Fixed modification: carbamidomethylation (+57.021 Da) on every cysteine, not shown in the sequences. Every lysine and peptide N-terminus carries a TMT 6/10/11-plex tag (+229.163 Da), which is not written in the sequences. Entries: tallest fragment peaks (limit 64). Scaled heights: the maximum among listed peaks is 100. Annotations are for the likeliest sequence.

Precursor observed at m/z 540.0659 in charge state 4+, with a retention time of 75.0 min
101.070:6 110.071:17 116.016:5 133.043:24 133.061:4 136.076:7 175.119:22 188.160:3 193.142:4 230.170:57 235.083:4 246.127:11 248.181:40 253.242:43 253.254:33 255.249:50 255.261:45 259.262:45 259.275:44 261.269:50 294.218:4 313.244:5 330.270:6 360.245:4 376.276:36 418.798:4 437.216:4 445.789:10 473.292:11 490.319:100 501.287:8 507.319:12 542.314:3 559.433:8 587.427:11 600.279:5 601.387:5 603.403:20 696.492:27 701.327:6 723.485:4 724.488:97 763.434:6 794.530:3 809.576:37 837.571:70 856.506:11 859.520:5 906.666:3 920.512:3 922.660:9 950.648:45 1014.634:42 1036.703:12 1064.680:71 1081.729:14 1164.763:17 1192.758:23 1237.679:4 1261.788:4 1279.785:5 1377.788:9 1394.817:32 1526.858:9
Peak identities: 376.276 is y1 +K, 490.319 is y2 +N, 603.403 is y3 +I, 763.434 is y4 +C, 587.427 is b1 +K, 294.218 is b1++, 724.488 is b2 +H, 837.571 is b3 +I, 950.648 is b4 +L, 1192.758 is b6 +NQ, 1279.785 is b7 +S, 1394.817 is b8 +D, 473.292 is y2-NH3, 1261.788 is b7-H2O, 1377.788 is b8-NH3, 559.433 is a1, 696.492 is a2, 809.576 is a3, 922.660 is a4, 1164.763 is a6, 101.070 is imm(Q), 110.071 is imm(H), 133.043 is imm(C(cam)), 230.170 is intact tag
Match: KHILNQSDCINK, probability 0.90
Modifications: only the fixed ones
Mass error: +0.0 ppm
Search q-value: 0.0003
Observed mass: 2156.234 Da
Residues the ladder does not order: N5-Q6

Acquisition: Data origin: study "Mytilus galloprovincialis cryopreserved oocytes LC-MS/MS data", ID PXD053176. Sample from Mytilus galloprovincialis. The sample: material: oocytes; multiplexed conditions: seawater control, DMSO 1.5 M, ethylene glycol 1.5 M, each cryoprotectant with flash freezing or monitored slow freezing; fraction: 7. Peptides were produced with trypsin as the protease. What were the spectra measured on? LTQ Orbitrap Elite.